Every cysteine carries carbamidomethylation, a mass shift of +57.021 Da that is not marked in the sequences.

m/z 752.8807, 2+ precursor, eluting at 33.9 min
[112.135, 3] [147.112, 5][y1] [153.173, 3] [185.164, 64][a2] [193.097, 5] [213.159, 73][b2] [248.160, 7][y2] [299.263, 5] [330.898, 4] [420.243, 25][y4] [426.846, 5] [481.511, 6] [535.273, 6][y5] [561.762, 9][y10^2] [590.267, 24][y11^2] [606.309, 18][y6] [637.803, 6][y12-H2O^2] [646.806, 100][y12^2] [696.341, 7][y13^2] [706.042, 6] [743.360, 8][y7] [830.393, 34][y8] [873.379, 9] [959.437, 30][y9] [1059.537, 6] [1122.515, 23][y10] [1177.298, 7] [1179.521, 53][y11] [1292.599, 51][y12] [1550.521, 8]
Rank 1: IVIGYQ[Deamidated]SHADTATK
P(correct): 99%
PTMs: deamidation on Q6 | Chemical formula: C66H105N17O23 | Theoretical neutral mass: 1503.7569 Da | Intensity explained: 89% | Protein: Eukaryotic translation initiation factor 4E (EIF4E, P06730) | Organism: Homo sapiens | Measured neutral mass: 1503.747 Da | Stretches of unproven order: T11-A12

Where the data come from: Derived from Homo sapiens. Proteins were digested with trypsin. The method of fragmentation was HCD.